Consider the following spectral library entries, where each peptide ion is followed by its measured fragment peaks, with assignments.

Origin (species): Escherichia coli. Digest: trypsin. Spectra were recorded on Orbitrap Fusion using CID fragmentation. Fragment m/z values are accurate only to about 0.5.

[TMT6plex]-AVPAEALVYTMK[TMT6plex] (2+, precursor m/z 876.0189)
- 301.21 ... 14 = b1
- 372.29 ... 7 = a2
- 376.31 ... 6 = y1
- 400.32 ... 26 = b2
- 507.25 ... 6 = y2
- 608.33 ... 10 = y3
- 697.36 ... 9 = b5
- 768.37 ... 10 = b6
- 771.42 ... 23 = y4
- 772.78 ... 5
- 796.95 ... 5
- 843.38 ... 8
- 854.00 ... 6
- 855.34 ... 52
- 856.95 ... 4
- 858.25 ... 4
- 860.89 ... 8
- 862.19 ... 4
- 866.93 ... 7 = precursor-H2O 2+
- 881.50 ... 6 = b7
- 917.57 ... 3
- 918.57 ... 3
- 927.72 ... 4
- 980.55 ... 14 = b8
- 983.58 ... 8 = y6
- 984.59 ... 3 = y6 iso1
- 1052.32 ... 4
- 1054.73 ... 19 = y7
- 1077.26 ... 3
- 1143.68 ... 6 = b9
- 1144.73 ... 3 = b9 iso1
- 1183.69 ... 6 = y8
- 1244.66 ... 5 = b10
- 1254.64 ... 4 = y9
- 1351.75 ... 100 = y10
- 1352.68 ... 21 = y10 iso1
- 1450.82 ... 9 = y11
- 1521.82 ... 5
- 1592.83 ... 23
- 1593.77 ... 5
Confidence: 99%

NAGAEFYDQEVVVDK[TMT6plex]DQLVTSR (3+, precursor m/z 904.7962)
- 319.13 ... 7
- 646.12 ... 11 = y9 2+
- 646.97 ... 5
- 695.77 ... 21 = y10 2+
- 737.34 ... 6
- 745.72 ... 77
- 746.78 ... 13
- 794.48 ... 8 = y12 2+
- 795.15 ... 7
- 824.96 ... 4
- 830.62 ... 7
- 837.58 ... 6
- 839.04 ... 46
- 843.34 ... 19 = y20 3+
- 859.40 ... 6 = y13 2+
- 867.15 ... 16 = y21 3+
- 883.72 ... 5
- 893.47 ... 9
- 922.87 ... 6 = y14 2+
- 923.59 ... 10
- 980.96 ... 49 = y15 2+
- 1062.46 ... 79 = y16 2+
- 1063.56 ... 7
- 1126.25 ... 8 = b18 2+
- 1136.03 ... 100 = y17 2+
- 1191.39 ... 8 = y18-H2O 2+
- 1200.01 ... 10 = y18 2+
- 1200.68 ... 79
- 1201.71 ... 4
- 1202.61 ... 4
- 1235.96 ... 17 = y19 2+
- 1236.64 ... 7
- 1263.44 ... 6
- 1264.04 ... 14
- 1264.60 ... 44 = y20 2+
- 1265.29 ... 17
- 1305.04 ... 7
- 1391.54 ... 10
- 1490.69 ... 20
- 1491.63 ... 11
Confidence: 99%